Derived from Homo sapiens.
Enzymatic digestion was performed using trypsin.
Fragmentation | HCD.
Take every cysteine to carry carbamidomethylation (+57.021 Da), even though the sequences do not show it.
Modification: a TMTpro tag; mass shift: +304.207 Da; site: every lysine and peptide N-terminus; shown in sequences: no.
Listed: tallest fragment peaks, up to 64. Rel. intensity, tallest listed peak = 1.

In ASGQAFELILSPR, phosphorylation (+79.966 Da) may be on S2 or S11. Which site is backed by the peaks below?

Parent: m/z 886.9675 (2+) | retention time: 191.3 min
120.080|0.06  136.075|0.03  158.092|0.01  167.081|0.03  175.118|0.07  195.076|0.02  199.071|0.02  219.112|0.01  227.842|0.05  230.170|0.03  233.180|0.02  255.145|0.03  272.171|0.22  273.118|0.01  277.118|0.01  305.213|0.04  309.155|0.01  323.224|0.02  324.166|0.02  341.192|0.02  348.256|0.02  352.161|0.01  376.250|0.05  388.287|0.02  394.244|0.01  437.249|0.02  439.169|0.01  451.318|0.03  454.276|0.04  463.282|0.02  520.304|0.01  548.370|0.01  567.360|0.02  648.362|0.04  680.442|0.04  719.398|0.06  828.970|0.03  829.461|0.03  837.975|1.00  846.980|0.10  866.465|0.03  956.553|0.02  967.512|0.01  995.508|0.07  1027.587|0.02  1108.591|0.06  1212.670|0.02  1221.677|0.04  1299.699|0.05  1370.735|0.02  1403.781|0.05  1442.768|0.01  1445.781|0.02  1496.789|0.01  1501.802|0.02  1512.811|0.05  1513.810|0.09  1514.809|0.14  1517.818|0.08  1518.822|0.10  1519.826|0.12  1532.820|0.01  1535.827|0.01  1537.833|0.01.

Result: site S11, ASGQAFELILS[+79.9663]PR. Judged by b5 at 719.398, b7 at 995.508 and b8 at 1108.591, the fit is to S11 and not to S2.

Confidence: almost certain
Identified fragments:
m/z 837.975: p-98^2+
m/z 272.171: y2
m/z 995.508: b7
m/z 175.118: y1
m/z 719.398: b5
m/z 1108.591: b8
m/z 120.080: immonium F
m/z 1403.781: b11-98
m/z 1299.699: y12-98
m/z 376.250: b1
m/z 1221.677: b9
m/z 648.362: b4
m/z 454.276: y4-98
m/z 680.442: y6-98
m/z 305.213: intact tag
m/z 255.145: y2-17
m/z 866.465: b6
m/z 348.256: a1
m/z 1212.670: y11-98
m/z 341.192: y3-98
m/z 956.553: y8-98
m/z 463.282: b2
m/z 1027.587: y9-98
m/z 567.360: y5-98
m/z 277.118: int FE
m/z 158.092: y1-17
m/z 273.118: int SGQ
m/z 219.112: int AF
m/z 520.304: b3
m/z 439.169: y3
m/z 967.512: a7